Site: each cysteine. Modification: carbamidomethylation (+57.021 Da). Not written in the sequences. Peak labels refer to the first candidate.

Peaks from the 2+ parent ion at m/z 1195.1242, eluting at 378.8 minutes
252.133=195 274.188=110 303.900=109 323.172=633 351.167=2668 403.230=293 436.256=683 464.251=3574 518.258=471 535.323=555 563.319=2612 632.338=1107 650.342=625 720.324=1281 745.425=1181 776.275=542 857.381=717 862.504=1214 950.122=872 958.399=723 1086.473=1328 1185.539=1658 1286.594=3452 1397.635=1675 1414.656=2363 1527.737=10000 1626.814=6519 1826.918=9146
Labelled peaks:
252.133: a3+
274.188: y2+
323.172: a4+
351.167: b4+
403.230: y3+
436.256: a5+
464.251: b5+
518.258: y4+
535.323: a6+
563.319: b6+
632.338: b7-H2O+
650.342: b7+
720.324: y6+
745.425: b8-H2O+
857.381: y7+
862.504: b9+
1086.473: y9+
1185.539: y10+
1286.594: y11+
1397.635: y12-NH3+
1414.656: y12+
1527.737: y13+
1626.814: y14+
1826.918: y16+
What it could be:
- (-17.03)-QPAALVSLVLQTVQTHSDDEVR	secure
Modified residues: cyclisation to pyroglutamate on the N-terminus | Elemental formula: C103H169N29O36 | Calculated mass: 2388.2285 Da | Error: +2.2 ppm | Explained intensity: 96% | Order not fixed by the main ion series: Q1-A4, Q14-T15, S17-D18, V21-R22

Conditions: Organisms in this study: Homo sapiens and Toxoplasma gondii RH. Sample details: strain: RH AP2XII-1 mAID / AP2XI-2 mAID; material: infected human foreskin fibroblast cells; genotype: AP2XII-1 and AP2XI-2 conditional double knockdown (auxin-inducible degron); treatment: indole-3-acetic acid (AP2 depletion); time: 48 h; medium: DMEM with 10% fetal bovine serum. Proteins were digested with trypsin. Run on Q Exactive HF.